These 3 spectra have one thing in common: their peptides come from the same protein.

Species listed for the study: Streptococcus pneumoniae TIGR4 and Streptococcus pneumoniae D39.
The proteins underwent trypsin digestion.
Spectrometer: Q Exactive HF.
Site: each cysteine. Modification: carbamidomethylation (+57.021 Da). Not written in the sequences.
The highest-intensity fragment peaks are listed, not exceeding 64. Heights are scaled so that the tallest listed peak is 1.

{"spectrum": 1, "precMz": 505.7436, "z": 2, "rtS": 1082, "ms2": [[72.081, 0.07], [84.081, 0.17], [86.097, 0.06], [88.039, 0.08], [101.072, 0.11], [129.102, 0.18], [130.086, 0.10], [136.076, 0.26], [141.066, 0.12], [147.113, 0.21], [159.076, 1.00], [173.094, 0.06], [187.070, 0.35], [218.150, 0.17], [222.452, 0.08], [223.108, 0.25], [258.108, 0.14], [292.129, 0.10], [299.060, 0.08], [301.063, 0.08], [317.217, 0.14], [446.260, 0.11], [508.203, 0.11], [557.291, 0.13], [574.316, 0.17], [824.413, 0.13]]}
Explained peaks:
147.113 y1
218.150 y2
317.217 y3
446.260 y4
574.316 y5
824.413 y7
187.070 b2
129.102 y1-H2O
130.086 y1-NH3
557.291 y5-NH3
88.039 a1
159.076 a2
258.108 internal QE
292.129 internal YQ
508.203 internal SYQE
72.081 immonium V
84.081 immonium K-NH3
101.072 immonium Q
136.076 immonium Y
Candidate: DASYQEVAK
Confidence: very high, 99%

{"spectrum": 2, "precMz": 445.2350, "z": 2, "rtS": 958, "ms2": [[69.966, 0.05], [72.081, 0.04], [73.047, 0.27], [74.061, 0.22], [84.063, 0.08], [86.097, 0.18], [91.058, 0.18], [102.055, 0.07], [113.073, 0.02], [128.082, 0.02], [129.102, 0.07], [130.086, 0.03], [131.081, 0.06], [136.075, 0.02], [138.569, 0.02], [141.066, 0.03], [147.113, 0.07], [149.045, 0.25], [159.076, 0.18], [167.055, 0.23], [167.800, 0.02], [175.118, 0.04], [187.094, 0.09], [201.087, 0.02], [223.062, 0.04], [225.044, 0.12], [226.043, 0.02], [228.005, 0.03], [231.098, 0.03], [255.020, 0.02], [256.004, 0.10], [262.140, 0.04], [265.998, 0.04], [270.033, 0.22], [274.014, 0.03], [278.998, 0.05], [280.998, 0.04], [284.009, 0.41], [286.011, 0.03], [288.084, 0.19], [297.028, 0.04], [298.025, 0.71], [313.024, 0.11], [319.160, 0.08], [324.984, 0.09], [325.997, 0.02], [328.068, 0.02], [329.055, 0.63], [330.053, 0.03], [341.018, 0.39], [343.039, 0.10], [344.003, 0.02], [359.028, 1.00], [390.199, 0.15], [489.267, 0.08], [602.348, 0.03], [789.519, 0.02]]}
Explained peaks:
147.113 y1
262.140 y2
319.160 y3
390.199 y4
489.267 y5
602.348 y6
159.076 b2
129.102 y1-H2O
130.086 y1-NH3
141.066 b2-H2O
74.061 a1
131.081 a2
72.081 immonium V
86.097 immonium L/I
102.055 immonium E
Candidate: TGEIVAGDK
Confidence: very high, 99%

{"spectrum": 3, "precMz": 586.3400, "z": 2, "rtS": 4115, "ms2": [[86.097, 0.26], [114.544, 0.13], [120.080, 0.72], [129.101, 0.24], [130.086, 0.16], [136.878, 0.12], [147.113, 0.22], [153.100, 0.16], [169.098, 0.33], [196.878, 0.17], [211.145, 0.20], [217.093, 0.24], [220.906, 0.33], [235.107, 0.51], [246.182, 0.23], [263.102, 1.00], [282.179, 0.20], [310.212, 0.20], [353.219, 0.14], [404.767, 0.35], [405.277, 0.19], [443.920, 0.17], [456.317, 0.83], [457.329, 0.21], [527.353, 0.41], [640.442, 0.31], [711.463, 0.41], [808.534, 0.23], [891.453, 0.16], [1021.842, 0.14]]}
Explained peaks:
147.113 y1
246.182 y2
456.317 y4
527.353 y5
640.442 y6
711.463 y7
808.534 y8
404.767 y8 2+
263.102 b2
129.101 y1-H2O
130.086 y1-NH3
235.107 a2
169.098 internal PA
211.145 internal PL
282.179 internal PAI
310.212 internal PLV
353.219 internal PAIA
86.097 immonium L/I
120.080 immonium F
Candidate: FDTPAIAPLVK
Confidence: very high, 99%

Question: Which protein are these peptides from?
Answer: Threonine synthase (thrC, A0A0H2ZQQ0, Streptococcus pneumoniae).

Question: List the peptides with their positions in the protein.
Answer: DASYQEVAK (49-57), FDTPAIAPLVK (84-94), TGEIVAGDK (251-259).

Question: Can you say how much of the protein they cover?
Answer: They account for 29 of the protein's 494 residues (6%).